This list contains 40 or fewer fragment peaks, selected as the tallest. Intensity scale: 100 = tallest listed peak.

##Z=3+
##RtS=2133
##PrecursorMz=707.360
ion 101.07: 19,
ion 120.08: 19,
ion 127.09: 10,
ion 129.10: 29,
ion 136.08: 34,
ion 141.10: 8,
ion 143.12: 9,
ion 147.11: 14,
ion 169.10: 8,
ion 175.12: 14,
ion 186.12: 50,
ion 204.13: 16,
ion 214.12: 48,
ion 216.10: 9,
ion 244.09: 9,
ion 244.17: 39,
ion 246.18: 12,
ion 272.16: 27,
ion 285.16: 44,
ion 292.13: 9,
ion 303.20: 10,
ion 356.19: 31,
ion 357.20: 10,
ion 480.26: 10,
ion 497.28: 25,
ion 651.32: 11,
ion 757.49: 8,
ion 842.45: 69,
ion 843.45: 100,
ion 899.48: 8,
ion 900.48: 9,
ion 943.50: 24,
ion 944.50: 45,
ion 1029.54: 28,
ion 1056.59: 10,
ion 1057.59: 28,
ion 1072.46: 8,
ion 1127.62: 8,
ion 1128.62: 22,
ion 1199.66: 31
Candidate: [Carbamidomethyl]-ADTERQNQEYQLLLDVK
Certainty: 0.15
Next best: ADTERQNQEYQLLLD[Carbamidomethyl]VK (0.15)
The fragments leave the site open.
Peak annotations (first sequence): 101.07 a1 | 129.10 y1-H2O | 136.08 imm. Y | 147.11 y1 | 216.10 a2 | 244.09 b2 | 246.18 y2

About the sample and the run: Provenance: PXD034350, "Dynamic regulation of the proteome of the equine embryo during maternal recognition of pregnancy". Organism of origin: Equus caballus. Conditions of this sample: material: embryo (conceptus). Protein digestion was performed with trypsin. Acquisition details: instrument Q Exactive HF, fragmentation HCD.